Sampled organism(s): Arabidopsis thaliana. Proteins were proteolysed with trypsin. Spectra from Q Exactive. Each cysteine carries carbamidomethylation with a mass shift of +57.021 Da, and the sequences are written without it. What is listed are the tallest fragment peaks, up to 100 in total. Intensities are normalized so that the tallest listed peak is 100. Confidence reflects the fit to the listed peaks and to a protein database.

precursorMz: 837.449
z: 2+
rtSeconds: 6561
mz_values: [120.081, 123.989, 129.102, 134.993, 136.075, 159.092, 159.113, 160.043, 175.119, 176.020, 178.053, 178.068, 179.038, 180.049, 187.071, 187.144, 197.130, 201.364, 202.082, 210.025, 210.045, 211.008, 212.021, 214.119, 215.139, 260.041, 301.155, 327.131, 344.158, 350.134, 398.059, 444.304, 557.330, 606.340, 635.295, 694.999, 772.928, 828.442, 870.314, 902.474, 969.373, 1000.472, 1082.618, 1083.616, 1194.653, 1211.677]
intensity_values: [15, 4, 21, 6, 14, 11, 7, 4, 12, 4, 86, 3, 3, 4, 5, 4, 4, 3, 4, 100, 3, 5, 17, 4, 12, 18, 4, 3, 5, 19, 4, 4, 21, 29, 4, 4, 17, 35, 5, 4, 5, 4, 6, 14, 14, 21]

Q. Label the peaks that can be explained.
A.
- 175.119: y1
- 444.304: y3
- 902.474: y7
- 1211.677: y10
- 606.340: y10^2
- 772.928: y13^2
- 187.071: b2
- 350.134: b3
- 1194.653: y10-NH3
- 828.442: prec-H2O^2
- 136.075: immonium Y

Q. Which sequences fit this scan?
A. EGYLPLVAEEERIR
ID confidence: confident

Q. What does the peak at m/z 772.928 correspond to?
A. m/z 772.928 is identified as y13^2, representing the last 13 residues (GYLPLVAEEERIR), charge 2+.